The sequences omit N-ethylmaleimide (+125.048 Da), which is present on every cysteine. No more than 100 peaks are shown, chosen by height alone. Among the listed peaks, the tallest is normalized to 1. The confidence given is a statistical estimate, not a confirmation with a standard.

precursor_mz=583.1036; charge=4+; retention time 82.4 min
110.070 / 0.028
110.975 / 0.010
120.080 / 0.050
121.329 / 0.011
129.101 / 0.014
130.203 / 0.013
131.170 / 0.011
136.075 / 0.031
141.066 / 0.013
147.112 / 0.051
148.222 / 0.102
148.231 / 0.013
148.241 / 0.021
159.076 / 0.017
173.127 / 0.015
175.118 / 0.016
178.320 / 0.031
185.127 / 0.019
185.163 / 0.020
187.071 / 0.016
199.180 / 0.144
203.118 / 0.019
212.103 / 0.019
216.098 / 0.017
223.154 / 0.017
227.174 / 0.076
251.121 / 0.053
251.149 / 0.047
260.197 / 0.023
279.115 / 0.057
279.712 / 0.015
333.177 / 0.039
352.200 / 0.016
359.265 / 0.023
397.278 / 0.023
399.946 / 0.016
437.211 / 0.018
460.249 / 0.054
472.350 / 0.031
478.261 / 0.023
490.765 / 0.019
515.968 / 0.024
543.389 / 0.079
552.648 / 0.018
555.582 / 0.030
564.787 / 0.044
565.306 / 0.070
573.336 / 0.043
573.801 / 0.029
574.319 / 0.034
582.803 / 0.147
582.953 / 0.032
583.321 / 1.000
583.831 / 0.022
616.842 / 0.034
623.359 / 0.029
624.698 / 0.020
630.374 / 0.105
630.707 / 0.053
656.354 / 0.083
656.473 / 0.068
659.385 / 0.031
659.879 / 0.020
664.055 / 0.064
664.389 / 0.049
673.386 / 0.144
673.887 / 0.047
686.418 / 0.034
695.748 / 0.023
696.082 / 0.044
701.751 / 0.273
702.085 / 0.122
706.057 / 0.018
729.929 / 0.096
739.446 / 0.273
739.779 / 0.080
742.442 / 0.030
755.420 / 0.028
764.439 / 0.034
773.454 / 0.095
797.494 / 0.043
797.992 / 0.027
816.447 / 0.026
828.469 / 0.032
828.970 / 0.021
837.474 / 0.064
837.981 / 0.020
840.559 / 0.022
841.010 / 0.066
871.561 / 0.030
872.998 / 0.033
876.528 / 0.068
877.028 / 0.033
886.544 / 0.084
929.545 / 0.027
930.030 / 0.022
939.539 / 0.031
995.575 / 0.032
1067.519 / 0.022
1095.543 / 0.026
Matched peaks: 147.112 (y1 +K), 260.197 (y2 +L), 359.265 (y3 +V), 472.350 (y4 +L), 543.389 (y5 +A), 656.473 (y6 +L), 871.561 (y8 +SQ), 797.494 (y15²⁺), 841.010 (y16²⁺ +S), 876.528 (y17²⁺ +A), 630.374 (y18³⁺ +H), 995.575 (y19²⁺ +T), 664.055 (y19³⁺), 701.751 (y20³⁺ +I), 739.446 (y21³⁺ +L), 227.174 (b2 +IL), 616.842 (b12²⁺), 673.386 (b13²⁺ +L), 729.929 (b14²⁺ +I), 773.454 (b15²⁺ +S), 515.968 (b15³⁺), 837.474 (b16²⁺ +Q), 929.545 (b18²⁺ +LA), 129.101 (y1-H2O), 764.439 (b15-H2O²⁺), 828.469 (b16-H2O²⁺), 199.180 (a2), 141.066 (int AS-H2O), 159.076 (int AS), 185.127 (int LA), 187.071 (int EG), 216.098 (int SQ), 352.200 (int ITH), 110.070 (Imm-H), 630.707 (y18³⁺ 13C), 664.389 (y19³⁺ 13C), 673.887 (b13²⁺ 13C), 702.085 (y20³⁺ 13C), 739.779 (y21³⁺ 13C), 797.992 (y15²⁺ 13C), 828.970 (b16-H2O²⁺ 13C), 837.981 (b16²⁺ 13C), 877.028 (y17²⁺ 13C)
Matches:
1. ILITHASPGREGLISQLALVLK: 99%
PTMs: none | Elemental formula: C106H185N29O29 | Mass error: -1.7 ppm | Matched intensity: 48% | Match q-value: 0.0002 | Order not fixed by the main ion series: P8-G12

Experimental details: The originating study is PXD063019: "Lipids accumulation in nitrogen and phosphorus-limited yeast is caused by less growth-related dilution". The study covers Yarrowia lipolytica and Rhodotorula toruloides. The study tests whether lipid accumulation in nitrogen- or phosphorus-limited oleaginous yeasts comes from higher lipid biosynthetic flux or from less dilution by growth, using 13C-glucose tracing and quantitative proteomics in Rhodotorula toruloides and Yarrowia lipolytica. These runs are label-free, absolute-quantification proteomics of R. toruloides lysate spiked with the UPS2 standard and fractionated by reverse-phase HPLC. Recorded for this sample: strain: IFO0880; material: cells; method: label-free data-dependent acquisition, Orbitrap Fusion Lumos. The peptides result from digestion with trypsin. Precursor fragmentation: HCD.